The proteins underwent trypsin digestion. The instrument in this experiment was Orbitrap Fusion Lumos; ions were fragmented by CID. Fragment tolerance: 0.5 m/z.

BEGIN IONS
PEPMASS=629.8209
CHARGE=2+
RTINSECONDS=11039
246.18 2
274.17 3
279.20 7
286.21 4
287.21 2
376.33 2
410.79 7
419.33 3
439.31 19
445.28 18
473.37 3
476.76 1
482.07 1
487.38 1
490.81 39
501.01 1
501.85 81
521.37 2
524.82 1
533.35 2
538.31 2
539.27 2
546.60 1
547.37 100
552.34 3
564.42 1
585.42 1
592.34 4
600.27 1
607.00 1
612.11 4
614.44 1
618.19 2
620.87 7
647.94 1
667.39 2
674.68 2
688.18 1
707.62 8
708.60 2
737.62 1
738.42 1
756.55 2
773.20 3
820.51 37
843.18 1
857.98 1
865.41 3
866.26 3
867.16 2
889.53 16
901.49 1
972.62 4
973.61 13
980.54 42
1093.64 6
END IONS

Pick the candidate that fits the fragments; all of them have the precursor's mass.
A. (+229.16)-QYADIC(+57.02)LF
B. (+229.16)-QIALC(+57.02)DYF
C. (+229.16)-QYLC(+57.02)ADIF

Answer: A

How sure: 0.99
Peak labels: [(980.54, "b6"), (820.51, "b5"), (439.31, "y3"), (279.20, "y2"), (620.87, "prec-18(2+)"), (1093.64, "b7"), (592.34, "b3"), (552.34, "y4")]